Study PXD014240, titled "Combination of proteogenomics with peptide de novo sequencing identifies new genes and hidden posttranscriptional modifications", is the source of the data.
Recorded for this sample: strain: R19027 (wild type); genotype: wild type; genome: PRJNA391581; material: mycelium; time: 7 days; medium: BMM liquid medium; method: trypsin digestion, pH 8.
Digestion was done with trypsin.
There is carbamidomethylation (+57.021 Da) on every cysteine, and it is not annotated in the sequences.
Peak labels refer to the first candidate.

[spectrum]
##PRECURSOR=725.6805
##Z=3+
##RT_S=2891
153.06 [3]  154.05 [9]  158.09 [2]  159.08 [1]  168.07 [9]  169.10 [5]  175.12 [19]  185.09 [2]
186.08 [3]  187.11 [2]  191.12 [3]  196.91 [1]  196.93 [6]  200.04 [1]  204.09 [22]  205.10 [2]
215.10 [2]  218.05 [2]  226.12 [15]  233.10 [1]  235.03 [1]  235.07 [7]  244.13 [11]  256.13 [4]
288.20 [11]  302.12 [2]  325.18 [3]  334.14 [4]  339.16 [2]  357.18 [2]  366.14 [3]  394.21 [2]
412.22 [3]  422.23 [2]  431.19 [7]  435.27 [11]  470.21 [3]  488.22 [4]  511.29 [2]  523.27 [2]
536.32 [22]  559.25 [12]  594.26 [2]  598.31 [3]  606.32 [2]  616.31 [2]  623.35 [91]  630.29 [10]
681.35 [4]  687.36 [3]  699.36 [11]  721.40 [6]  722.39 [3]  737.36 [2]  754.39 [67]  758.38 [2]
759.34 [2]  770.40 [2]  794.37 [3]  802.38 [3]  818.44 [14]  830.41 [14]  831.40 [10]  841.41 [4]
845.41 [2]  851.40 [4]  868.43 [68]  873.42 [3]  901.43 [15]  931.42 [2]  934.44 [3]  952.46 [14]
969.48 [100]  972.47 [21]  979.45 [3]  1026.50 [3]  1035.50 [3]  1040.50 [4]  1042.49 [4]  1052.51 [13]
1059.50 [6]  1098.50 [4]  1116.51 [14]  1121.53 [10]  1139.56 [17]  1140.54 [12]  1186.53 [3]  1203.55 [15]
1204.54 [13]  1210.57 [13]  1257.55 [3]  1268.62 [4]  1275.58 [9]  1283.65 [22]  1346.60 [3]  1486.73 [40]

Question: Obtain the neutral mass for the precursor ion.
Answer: 2174.020 Da [(m/z − 1.00728) × 3].

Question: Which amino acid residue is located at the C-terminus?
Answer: R = arginine.

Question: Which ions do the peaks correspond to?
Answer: y1+ 175.12; y2+ 288.20; y3+ 435.27; y4+ 536.32; y5+ 623.35; y6+ 754.39; y7+ 868.43; y8+ 969.48; y9+ 1116.51; y10+ 1203.55; b2+ 215.10; b5+ 511.29; b6+ 598.31; b7+ 699.36; b8+ 830.41; b9+ 901.43; b10+ 972.47; b11+ 1059.50; y1-NH3+ 158.09; y5-NH3+ 606.32; y6-NH3+ 737.36; y7-NH3+ 851.40; y8-NH3+ 952.46; y9-CH4SO+ 1052.51; y9-H2O+ 1098.50; y10-CH4SO+ 1139.56; y10-NH3+ 1186.53; y11-NH3+ 1257.55; b3-H2O+ 325.18; b4-H2O+ 422.23; b7-H2O+ 681.35; b11-NH3+ 1042.49; a2+ 187.11; AS internal 159.08; PA internal 169.10; TM-CO internal 205.10; TM internal 233.10; SM[Oxidation] internal 235.07; DK internal 244.13; PAS internal 256.13; PAST internal 357.18; DKPA internal 412.22; PASTM internal 488.22; PASTMA internal 559.25

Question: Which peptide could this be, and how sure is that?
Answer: VDKPASTMAASM[Oxidation]TNMSTFLR
Confidence in the match: 0.99

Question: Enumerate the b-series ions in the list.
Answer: b2, b5, b6, b7, b8, b9, b10 and b11.

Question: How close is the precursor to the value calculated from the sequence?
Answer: A theoretical m/z of 725.6796 puts the error at +1.2 ppm.

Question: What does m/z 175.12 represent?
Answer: m/z 175.12 is assigned as y1+, that is, the last residue (R), charge 1+.

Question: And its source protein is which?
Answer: Phosphoketolase (SMACR_06396, A0A8S8ZI62), residues 404 to 423.